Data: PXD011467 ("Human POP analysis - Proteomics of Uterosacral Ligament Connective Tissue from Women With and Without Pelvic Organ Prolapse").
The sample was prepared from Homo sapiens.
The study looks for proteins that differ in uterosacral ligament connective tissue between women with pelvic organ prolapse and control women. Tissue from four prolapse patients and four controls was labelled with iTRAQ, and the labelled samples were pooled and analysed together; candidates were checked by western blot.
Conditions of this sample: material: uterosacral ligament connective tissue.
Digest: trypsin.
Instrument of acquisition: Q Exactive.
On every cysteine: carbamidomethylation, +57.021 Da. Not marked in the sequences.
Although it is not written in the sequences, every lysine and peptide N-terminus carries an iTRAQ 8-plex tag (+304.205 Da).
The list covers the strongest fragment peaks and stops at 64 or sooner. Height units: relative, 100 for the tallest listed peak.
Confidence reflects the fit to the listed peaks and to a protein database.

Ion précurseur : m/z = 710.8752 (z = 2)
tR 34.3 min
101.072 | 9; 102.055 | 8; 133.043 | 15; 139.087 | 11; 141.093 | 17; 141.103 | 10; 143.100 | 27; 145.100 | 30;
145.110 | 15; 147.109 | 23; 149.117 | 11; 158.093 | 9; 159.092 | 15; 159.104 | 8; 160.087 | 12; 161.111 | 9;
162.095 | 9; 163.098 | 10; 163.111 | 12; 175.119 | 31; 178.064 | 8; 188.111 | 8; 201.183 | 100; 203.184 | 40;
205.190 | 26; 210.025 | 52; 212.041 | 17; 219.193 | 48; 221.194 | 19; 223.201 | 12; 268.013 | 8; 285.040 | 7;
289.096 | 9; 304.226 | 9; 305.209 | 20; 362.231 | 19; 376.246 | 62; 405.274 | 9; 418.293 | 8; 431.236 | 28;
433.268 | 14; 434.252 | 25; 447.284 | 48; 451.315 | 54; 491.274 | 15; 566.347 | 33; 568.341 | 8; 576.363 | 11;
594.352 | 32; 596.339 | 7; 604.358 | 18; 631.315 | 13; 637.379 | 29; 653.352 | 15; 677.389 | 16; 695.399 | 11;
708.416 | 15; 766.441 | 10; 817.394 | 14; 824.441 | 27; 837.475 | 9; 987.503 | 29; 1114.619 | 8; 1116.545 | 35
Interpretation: EGLWAEGQAR
ID confidence: almost certain, 99%
Modified residues: only the fixed ones
Explained intensity: 17%
Identified fragments: 175.119 is y1, 431.236 is y4, 631.315 is y6, 817.394 is y7, 987.503 is y9, 434.252 is b1, 491.274 is b2, 604.358 is b3, 158.093 is y1-NH3, 576.363 is a3, 101.072 is imm Q, 102.055 is imm E, 159.092 is imm W